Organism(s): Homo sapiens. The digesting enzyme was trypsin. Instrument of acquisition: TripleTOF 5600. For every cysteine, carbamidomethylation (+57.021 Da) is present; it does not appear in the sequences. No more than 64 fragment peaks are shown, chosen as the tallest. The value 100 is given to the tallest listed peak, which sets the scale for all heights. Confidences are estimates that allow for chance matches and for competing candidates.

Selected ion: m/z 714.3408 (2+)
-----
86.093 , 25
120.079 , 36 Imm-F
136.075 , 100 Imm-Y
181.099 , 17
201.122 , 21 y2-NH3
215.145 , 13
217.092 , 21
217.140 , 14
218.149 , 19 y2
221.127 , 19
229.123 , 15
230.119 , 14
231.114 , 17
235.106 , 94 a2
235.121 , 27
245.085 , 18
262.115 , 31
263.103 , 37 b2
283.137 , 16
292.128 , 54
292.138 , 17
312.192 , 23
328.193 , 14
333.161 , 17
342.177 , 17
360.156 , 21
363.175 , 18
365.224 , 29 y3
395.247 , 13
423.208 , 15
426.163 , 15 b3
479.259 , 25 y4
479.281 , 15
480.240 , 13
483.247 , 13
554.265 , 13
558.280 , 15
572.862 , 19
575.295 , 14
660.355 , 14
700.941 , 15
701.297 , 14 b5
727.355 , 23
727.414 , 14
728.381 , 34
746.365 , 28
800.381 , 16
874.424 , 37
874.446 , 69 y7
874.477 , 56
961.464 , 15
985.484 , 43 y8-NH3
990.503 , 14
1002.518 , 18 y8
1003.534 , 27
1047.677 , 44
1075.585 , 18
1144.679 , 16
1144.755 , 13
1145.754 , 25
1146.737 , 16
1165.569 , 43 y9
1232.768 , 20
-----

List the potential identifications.
1) DFYQFTFNFAK [very strong]

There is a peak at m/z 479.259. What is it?
That peak, m/z 479.259, is y4: the last 4 residues (NFAK), charge 1+.

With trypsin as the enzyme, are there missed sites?
It has none.

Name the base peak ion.
The signal at m/z 136.075 corresponds to Imm-Y, namely the immonium ion of tyrosine.